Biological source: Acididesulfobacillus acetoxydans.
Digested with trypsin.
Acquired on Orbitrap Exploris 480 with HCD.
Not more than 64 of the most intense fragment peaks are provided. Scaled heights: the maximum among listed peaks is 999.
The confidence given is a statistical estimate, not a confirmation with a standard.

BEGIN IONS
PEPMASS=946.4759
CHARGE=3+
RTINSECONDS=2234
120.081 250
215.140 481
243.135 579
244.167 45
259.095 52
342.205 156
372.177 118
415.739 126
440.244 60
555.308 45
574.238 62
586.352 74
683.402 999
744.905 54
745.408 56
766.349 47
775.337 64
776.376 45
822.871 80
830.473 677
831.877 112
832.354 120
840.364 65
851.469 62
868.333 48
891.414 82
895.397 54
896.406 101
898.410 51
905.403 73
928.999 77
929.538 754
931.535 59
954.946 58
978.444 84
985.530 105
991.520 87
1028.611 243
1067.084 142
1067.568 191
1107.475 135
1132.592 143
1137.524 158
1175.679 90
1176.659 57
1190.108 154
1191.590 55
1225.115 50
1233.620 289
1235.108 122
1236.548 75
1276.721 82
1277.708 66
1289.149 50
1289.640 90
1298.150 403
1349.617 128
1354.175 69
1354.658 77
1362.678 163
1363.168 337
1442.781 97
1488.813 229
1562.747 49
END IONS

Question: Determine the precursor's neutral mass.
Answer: In daltons, 2836.406, from (m/z − 1.00728) × 3.

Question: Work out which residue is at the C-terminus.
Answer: Lysine [K].

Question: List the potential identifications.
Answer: IEESDMYLRPDPDTFVVFPWRPK - 99%

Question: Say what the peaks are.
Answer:
120.081  imm(F)
215.140  a2
243.135  b2
244.167  y2
259.095  internal EE
342.205  y5++
372.177  b3
415.739  y6++
440.244  internal PWR
574.238  b5
586.352  y4
683.402  y5
744.905  y12++
745.408  y12++ isotope
822.871  b14-H2O++
830.473  y6
831.877  b14++
868.333  b7
896.406  b15-H2O++
905.403  b15++
928.999  y15++
929.538  y7
954.946  b16++
985.530  y16++
1028.611  y8
1067.084  y17++
1132.592  y18++
1137.524  b9
1175.679  y9
1190.108  y19++
1225.115  y20-NH3++
1233.620  y20++
1276.721  y10
1289.149  y21-H2O++
1289.640  y21-NH3++
1298.150  y21++
1349.617  b11
1354.175  y22-NH3++
1362.678  y22++
1363.168  y22++ isotope
1488.813  y12

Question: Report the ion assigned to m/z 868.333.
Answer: m/z 868.333 represents b7, namely the first 7 residues (IEESDMY), charge 1+.

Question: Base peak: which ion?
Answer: The ion observed at m/z 683.402 is y5. It represents the last 5 residues (PWRPK), charge 1+.

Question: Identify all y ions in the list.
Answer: y2, y4, y5, y6, y7, y8, y9, y10, y12, y15, y16, y17, y18, y19, y20, y21 and y22.